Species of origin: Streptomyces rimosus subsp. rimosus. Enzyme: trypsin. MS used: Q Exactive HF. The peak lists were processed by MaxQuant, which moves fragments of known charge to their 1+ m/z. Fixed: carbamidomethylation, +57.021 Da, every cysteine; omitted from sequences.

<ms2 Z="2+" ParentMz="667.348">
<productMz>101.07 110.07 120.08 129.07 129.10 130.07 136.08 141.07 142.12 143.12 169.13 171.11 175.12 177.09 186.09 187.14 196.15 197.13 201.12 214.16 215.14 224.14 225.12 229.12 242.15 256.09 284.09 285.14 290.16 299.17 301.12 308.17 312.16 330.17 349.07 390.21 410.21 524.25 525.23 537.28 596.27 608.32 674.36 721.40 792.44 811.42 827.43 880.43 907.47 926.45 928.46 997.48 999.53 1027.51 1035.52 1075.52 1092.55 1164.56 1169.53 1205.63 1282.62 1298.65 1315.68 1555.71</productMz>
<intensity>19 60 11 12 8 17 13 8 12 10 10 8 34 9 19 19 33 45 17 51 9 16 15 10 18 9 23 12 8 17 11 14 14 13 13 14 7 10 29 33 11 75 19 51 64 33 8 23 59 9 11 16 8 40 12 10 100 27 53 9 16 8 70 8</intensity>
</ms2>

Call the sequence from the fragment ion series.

Precursor m/z 667.348, charge 2+, neutral mass 1332.681 Da.

From a start of water plus a proton (19.018), the y ions read from the C-terminal end:
y1 175.12: +156.10 = R
y3 390.21: +215.09 = maybe N + T, or Q + S; order not shown
y4 537.28: +147.07 = F
y5 608.32: +71.04 = A
y6 721.40: +113.08 = L/I
y7 792.44: +71.04 = A
y8 907.47: +115.03 = D
y9 1035.52: +128.05 = Q
y10 1092.55: +57.03 = G
y11 1205.63: +113.08 = L/I
Difference between MH+ and the last y ion: 128.06 = Q

b series, N-terminal end first, starting from the mass of a proton (1.007):
b2 242.15: +241.14 = maybe L/I + Q; order not shown
b3 299.17: +57.02 = G

Partial sequence: QLGQDALAF[gap 215.09]R. I and L are not distinguished.

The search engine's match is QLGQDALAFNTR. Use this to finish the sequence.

215.09: NT, 215.091 by calculation
Total: 1332.679 Da calculated, 1332.681 Da from the precursor.

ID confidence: almost certain
Identified fragments:
| m/z | ion |
|---|---|
| 175.12 | y1 |
| 390.21 | y3 |
| 537.28 | y4 |
| 608.32 | y5 |
| 721.40 | y6 |
| 792.44 | y7 |
| 907.47 | y8 |
| 1035.52 | y9 |
| 1092.55 | y10 |
| 1205.63 | y11 |
| 242.15 | b2 |
| 299.17 | b3 |
| 1075.52 | y10-NH3 |
| 224.14 | b2-H2O |
| 225.12 | b2-NH3 |
| 410.21 | b4-NH3 |
| 524.25 | b5-H2O |
| 525.23 | b5-NH3 |
| 596.27 | b6-NH3 |
| 101.07 | a1 |
| 214.16 | a2 |
| 143.12 | internal-LG-CO |
| 171.11 | internal-LG |
| 186.09 | internal-GQ |
| 301.12 | internal-GQD |
| 120.08 | imm. F |